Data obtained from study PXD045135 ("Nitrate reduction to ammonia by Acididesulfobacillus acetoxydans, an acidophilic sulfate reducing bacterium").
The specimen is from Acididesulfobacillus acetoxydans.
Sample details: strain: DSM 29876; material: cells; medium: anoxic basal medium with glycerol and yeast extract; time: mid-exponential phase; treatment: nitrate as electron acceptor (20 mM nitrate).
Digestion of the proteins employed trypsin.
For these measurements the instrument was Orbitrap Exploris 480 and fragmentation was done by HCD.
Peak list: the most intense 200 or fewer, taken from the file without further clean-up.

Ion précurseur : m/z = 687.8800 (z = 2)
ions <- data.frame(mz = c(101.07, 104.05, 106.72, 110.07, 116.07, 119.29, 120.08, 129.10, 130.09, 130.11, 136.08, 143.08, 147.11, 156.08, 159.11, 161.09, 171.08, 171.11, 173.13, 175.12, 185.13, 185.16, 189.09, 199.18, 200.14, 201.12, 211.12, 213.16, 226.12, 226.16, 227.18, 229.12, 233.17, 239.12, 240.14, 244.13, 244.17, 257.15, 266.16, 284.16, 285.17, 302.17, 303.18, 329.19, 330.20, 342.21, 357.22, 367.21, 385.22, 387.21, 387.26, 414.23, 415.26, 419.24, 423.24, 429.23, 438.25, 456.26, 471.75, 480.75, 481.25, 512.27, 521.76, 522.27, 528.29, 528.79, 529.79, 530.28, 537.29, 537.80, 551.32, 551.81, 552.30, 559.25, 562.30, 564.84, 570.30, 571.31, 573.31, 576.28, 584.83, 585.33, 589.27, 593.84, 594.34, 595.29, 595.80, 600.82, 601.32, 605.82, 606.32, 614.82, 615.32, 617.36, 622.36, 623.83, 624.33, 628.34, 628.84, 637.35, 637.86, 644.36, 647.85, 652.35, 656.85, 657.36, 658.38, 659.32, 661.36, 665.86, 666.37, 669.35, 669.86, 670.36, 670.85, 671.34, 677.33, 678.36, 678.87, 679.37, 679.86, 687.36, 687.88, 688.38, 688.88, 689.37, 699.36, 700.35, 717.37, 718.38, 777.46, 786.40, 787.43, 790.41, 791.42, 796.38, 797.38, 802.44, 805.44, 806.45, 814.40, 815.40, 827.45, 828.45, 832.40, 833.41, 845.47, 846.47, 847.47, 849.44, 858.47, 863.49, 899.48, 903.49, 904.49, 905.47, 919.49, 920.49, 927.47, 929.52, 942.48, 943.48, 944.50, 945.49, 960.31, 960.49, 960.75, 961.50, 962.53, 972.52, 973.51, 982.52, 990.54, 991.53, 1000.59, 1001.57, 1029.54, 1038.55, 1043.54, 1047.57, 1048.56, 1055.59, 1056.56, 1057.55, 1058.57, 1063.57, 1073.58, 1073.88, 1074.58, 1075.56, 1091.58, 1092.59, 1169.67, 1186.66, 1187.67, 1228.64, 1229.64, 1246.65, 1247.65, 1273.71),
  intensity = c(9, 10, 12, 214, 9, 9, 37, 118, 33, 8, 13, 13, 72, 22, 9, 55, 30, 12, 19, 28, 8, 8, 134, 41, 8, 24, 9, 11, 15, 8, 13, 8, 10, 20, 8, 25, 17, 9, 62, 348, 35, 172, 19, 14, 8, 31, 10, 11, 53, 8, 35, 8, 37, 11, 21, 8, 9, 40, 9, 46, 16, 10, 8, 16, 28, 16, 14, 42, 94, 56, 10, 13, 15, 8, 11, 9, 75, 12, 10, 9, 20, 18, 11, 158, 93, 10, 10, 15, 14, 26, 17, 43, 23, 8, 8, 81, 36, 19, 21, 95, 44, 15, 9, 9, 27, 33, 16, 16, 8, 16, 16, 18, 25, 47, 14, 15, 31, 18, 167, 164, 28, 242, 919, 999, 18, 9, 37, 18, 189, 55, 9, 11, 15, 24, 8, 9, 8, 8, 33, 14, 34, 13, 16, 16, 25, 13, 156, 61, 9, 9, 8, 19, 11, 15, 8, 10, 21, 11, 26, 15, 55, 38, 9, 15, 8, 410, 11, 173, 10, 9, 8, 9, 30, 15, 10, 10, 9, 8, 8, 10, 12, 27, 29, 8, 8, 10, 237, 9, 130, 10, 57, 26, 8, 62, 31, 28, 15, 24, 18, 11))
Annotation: H immonium (110.07); F immonium (120.08); y1-H2O (129.10); y1-NH3 (130.09); y1-H2O isotope (130.11); y1 (147.11); a2 (161.09); b2-H2O (171.08); internal SL-CO (173.13); b2 (189.09); internal LI-CO (199.18); internal SL (201.12); internal TH-CO (211.12); internal LI (227.18); internal ID (229.12); internal TH (239.12); internal DK (244.13); y2-H2O (266.16); b3-H2O (284.16); b3-H2O isotope (285.17); b3 (302.17); b3 isotope (303.18); internal LID (342.21); internal IDK (357.22); y3-H2O (367.21); y3 (385.22); a4 (387.26); y7-H2O++ (414.23); b4 (415.26); y7++ (423.24); y4-H2O (438.25); y4 (456.26); y8-H2O++ (471.75); y8++ (480.75); y8++ isotope (481.25); b5-H2O (512.27); y9-H2O++ (528.29); y9-NH3++ (528.79); b5 (530.28); y9++ (537.29); y9++ isotope (537.80); y5 (570.30); y5 isotope (571.31); y10-H2O++ (584.83); y10-H2O++ isotope (585.33); y10++ (593.84); y10++ isotope (594.34); b11-H2O++ (605.82); b11-H2O++ isotope (606.32); b11++ (614.82); b11++ isotope (615.32); y11-H2O++ (628.34); y11-NH3++ (628.84); y11++ (637.35); y11++ isotope (637.86); b6 (658.38); precursor-H2O++ (678.87); precursor-H2O++ isotope (679.37); precursor++ (687.88); precursor++ isotope (688.38); precursor++ 2nd isotope (688.88); y6-H2O (699.36); y6-H2O isotope (700.35); y6 (717.37); y6 isotope (718.38); a7 (777.46); b7-H2O (787.43); b7 (805.44); b7 isotope (806.45); y7-H2O (827.45); y7-H2O isotope (828.45); y7 (845.47); y7 isotope (846.47); y7 2nd isotope (847.47); b8 (919.49); b8 isotope (920.49); y8-H2O (942.48); y8-H2O isotope (943.48); y8 (960.49); y8 isotope (961.50); b9-H2O (972.52); b9-NH3 (973.51); b9 (990.54); y9-NH3 (1056.56); y9 (1073.58); y9 isotope (1074.58); b10 (1091.58); b10 isotope (1092.59); y10 (1186.66); y10 isotope (1187.67); b11 (1228.64); b11 isotope (1229.64); y11 (1273.71)
Proposed peptide: TSLIDKFNATHK
Posterior probability: 0.99
Also possible: none close
Modified residues: none
Molecular formula: C61H99N17O19
Calculated mass: 1373.7303 Da
Bond coverage: 11 of 11
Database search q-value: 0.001
From protein: Bacterial extracellular solute-binding protein (DEACI_1310, A0A8S0XVX2)
Taxon: Acididesulfobacillus acetoxydans
Residues the ladder does not order: none